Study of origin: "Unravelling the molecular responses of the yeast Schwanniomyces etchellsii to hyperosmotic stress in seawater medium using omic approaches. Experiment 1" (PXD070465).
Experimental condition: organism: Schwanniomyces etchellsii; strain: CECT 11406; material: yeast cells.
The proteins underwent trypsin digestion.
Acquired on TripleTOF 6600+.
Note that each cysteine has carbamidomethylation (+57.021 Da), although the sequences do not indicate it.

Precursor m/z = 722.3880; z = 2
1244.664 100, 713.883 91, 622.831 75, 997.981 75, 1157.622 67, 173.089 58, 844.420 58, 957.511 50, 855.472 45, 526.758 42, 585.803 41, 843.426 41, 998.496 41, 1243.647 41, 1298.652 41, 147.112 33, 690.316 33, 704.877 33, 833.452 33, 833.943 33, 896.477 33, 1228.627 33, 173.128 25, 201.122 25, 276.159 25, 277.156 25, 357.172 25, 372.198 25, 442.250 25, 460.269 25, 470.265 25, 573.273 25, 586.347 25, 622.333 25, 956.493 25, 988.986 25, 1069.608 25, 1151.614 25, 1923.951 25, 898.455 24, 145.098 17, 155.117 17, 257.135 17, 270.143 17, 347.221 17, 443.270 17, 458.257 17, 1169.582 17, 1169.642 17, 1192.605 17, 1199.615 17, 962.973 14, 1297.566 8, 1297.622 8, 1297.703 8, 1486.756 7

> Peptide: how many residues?
Its length is 13 residues.

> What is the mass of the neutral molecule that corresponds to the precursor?
That works out to 1442.761 Da: (m/z − 1.00728) × 2.

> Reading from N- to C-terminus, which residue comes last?
K, that is, lysine.

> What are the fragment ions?
147.112  y1
173.128  a2
201.122  b2
270.143  b3-H2O
276.159  y2
357.172  b4-H2O
458.257  y4-H2O
470.265  b5-H2O
622.333  y11++
713.883  precursor-NH3++
843.426  y7
956.493  y8
1069.608  y9
1243.647  y11

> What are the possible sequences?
{"VTSSLLEHTSIEK": "firm"}

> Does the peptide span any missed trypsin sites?
No missed sites.

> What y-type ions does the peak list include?
y1, y2, y7, y8, y9 and y11.

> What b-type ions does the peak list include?
b2.